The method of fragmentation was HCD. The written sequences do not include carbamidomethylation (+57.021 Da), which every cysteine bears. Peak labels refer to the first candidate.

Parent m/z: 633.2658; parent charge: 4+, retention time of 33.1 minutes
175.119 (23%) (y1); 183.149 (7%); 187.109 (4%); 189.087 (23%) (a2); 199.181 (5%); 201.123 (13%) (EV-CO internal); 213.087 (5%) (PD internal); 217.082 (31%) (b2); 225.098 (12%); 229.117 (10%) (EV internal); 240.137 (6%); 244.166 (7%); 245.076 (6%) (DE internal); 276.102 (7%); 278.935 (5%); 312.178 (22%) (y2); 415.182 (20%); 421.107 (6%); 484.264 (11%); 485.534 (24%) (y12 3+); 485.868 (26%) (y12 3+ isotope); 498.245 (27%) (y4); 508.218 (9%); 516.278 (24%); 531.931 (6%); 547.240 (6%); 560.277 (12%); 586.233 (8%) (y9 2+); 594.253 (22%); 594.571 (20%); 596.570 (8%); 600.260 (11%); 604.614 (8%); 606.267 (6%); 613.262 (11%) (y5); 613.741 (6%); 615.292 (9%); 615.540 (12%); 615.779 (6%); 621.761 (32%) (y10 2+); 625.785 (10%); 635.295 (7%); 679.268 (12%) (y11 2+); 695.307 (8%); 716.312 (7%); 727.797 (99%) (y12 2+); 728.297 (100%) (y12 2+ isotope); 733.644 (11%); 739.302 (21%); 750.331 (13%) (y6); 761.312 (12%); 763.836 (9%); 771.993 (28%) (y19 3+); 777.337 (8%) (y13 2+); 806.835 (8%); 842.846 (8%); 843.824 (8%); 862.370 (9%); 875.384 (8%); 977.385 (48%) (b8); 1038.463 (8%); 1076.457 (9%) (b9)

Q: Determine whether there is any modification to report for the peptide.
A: Yes. To be listed: deamidation on N17.

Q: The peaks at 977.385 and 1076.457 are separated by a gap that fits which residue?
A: With a residue mass of 99.068, valine (V) matches the gap of 99.072.

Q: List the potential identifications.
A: TDVDECKEVPDACFNHN(+0.98)GEHR (prob. 0.99)